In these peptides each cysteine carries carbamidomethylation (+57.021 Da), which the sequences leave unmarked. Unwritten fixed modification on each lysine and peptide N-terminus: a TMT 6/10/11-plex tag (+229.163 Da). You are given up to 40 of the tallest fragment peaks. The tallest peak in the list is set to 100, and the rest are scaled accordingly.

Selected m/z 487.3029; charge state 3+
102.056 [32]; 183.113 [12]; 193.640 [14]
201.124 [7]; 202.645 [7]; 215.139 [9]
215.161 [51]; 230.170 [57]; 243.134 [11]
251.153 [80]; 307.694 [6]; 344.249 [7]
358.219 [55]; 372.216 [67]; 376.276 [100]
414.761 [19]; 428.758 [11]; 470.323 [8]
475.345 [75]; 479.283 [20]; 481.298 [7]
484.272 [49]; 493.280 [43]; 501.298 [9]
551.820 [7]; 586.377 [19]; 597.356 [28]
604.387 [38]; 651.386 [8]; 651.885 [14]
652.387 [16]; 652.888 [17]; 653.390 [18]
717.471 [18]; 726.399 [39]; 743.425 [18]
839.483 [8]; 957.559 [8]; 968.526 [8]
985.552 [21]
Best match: RDLELEVK
Assignment confidence: 0.99
Share of listed intensity explained: 74%
Cleavages seen: 7 of 7
Precursor neutral mass: 1458.887 Da
Order taken from the database: none
Peak annotations:
102.056: imm. E
193.640: b1^2+
215.139: int(LE-28)
230.170: whole tag
243.134: int(LE)
251.153: b2^2+
307.694: b3^2+
372.216: b4^2+
376.276: y1
428.758: b5^2+
475.345: y2
481.298: precursor-18^3+
484.272: b2-17
493.280: b6^2+
501.298: b2
586.377: y3-18
597.356: b3-17
604.387: y3
717.471: y4
726.399: b4-17
743.425: b4
839.483: b5-17
957.559: a6
968.526: b6-17
985.552: b6

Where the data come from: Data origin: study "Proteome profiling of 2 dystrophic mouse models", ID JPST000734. Sample species: Mus musculus. Recorded for this sample: strain: C57BL/6 background; material: tibialis anterior muscle; health: mixed: healthy and Duchenne muscular dystrophy models; time: 16 weeks of age; multiplexed genotypes: wild type, mdx, mdx52 (3 mice each); fraction: IEF fraction 63. Protein cleavage by trypsin. Fragmentation by HCD; spectra measured on Q Exactive.